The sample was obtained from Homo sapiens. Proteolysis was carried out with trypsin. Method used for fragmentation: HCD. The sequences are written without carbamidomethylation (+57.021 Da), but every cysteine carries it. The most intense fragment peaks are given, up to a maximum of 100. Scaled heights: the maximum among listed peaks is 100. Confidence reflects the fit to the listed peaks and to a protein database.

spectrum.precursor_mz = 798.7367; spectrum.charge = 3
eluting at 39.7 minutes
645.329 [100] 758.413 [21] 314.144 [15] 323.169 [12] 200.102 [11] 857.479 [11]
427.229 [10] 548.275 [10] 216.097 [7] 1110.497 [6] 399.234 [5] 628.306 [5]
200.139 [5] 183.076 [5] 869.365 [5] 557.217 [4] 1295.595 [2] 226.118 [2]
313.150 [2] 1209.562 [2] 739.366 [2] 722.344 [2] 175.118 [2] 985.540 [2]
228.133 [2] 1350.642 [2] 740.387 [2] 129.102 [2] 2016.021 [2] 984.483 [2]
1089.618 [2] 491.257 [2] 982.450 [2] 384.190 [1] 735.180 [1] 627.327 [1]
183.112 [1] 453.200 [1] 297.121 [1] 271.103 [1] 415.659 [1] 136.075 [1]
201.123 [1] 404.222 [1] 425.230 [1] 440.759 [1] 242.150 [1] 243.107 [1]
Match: AQNLPQSPENTDLQVIPGSQTR as its M+1 isotope [85%]
Mods: none; Molecular formula: C100H165N31O37; Intensity explained: 87%; Organism: Homo sapiens; Observed mass: 2393.188 Da (M+1 peak)
Fragment assignments:
y1 175.12
y3 404.22
y4 491.26
y5 548.28
y6 645.33
y6++ 323.17
y7 758.41
y8 857.48
y9 985.54
b2 200.10
b3 314.14
b4 427.23
b7 739.37
b12 1295.60
y6-H2O 627.33
y6-NH3 628.31
b2-NH3 183.08
b3-NH3 297.12
b7-NH3 722.34
a4 399.23
internal-NL-CO 200.14
internal-QS 216.10
internal-PQ 226.12
internal-NL 228.13
internal-LQ 242.15
internal-QN 243.11
internal-PQS 313.15
internal-PENTD 557.22